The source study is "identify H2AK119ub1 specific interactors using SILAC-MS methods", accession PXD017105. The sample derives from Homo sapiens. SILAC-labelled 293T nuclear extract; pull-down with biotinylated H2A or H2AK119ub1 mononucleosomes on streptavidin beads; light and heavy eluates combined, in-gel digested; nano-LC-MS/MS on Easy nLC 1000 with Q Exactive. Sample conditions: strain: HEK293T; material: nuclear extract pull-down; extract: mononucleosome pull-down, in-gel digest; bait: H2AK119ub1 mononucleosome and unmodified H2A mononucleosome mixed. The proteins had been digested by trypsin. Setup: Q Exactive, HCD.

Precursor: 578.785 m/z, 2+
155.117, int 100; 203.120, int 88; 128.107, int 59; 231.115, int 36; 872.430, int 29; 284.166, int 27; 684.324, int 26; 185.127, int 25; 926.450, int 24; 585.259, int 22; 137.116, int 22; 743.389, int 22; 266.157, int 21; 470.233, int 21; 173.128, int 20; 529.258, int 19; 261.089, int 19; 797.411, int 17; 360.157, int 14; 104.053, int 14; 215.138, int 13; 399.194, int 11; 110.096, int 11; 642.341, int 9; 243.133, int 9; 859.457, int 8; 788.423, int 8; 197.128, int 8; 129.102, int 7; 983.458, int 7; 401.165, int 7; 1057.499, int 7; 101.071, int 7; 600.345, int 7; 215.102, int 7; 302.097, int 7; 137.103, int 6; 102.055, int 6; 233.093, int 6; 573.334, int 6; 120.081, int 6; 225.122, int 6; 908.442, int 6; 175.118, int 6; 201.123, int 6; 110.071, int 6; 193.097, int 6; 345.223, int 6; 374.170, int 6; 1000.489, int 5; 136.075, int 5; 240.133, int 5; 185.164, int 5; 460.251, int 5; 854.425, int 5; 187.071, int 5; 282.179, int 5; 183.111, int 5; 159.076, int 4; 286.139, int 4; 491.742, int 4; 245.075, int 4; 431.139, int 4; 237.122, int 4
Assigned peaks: 203.120 [a2]; 231.115 [b2]; 284.166 [y2]; 684.324 [y6]; 926.450 [y8]; 585.259 [y5]; 137.116 [y1-H2O]; 266.157 [y2-H2O]; 470.233 [y4]; 529.258 [y9²⁺]; 797.411 [y7]; 360.157 [b3]; 104.053 [imm. M]; 399.194 [y3]; 401.165 [int VDAD]; 1057.499 [y9]; 302.097 [int DAD]; 102.055 [imm. E]; 908.442 [y8-H2O]; 286.139 [int VDA]; 431.139 [int DADE]
Proposed peptide: VMEIVDADEK(+8), probability 99%
Molecular formula: C42[13C]6H81N9[15N]2O19S
Calculated monoisotopic mass: 1155.5573 Da
Backbone bonds with an ion: 8 of 9
Protein match: FACT complex subunit SPT16 (SUPT16H, Q9Y5B9)
Protein positions: 202-211
Protein's organism: Homo sapiens
Neutral mass: 1155.555 Da
Residues the ladder does not order: E9-K10